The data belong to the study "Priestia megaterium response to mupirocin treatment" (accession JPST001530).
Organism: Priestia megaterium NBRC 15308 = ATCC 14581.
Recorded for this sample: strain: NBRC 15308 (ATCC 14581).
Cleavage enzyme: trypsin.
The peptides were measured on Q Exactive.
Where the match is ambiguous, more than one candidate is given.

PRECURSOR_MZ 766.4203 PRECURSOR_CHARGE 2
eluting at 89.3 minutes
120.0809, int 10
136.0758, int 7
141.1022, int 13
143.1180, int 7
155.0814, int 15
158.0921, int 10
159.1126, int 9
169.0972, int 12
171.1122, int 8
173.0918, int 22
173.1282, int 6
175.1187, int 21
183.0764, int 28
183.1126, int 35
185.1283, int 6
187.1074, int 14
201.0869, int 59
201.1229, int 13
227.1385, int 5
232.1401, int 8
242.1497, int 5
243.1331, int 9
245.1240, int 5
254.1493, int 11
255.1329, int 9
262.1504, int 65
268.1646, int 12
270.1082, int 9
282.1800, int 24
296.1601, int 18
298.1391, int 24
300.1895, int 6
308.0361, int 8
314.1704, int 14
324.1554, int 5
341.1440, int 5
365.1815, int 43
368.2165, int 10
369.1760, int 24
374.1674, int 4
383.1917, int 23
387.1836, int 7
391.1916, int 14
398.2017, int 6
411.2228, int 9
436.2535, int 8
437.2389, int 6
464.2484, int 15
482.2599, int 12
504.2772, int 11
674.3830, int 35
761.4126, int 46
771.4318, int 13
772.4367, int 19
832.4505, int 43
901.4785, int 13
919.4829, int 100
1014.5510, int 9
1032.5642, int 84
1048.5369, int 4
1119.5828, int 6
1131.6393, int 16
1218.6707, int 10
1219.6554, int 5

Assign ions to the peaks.
175.1187 (y1); 262.1504 (y2); 391.1916 (y3); 504.2772 (y4); 674.3830 (y6); 761.4126 (y7); 832.4505 (y8); 919.4829 (y9); 1032.5642 (y10); 1131.6393 (y11); 1218.6707 (y12); 201.0869 (b2); 314.1704 (b3); 158.0921 (y1-NH3); 245.1240 (y2-NH3); 374.1674 (y3-NH3); 901.4785 (y9-H2O); 1014.5510 (y10-H2O); 183.0764 (b2-H2O); 296.1601 (b3-H2O); 383.1917 (b4-H2O); 482.2599 (b5-H2O); 173.0918 (a2); 143.1180 (internal GL-CO); 159.1126 (internal SV-CO); 169.0972 (internal SV-H2O); 171.1122 (internal GL); 173.1282 (internal LS-CO); 183.1126 (internal LS-H2O); 185.1283 (internal AL); 187.1074 (internal SV); 201.1229 (internal LS); 243.1331 (internal IE); 282.1800 (internal LSV-H2O); 300.1895 (internal LSV)

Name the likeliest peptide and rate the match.
EALSVLSASGLIESR [0.99]

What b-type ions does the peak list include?
b2 and b3.

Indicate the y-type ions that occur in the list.
y1, y2, y3, y4, y6, y7, y8, y9, y10, y11 and y12.

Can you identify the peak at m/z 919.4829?
The peak at m/z 919.4829 is the ion y9, which here means the last 9 residues (SASGLIESR), charge 1+.

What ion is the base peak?
The peak at m/z 919.4829 is y9: the last 9 residues (SASGLIESR), charge 1+.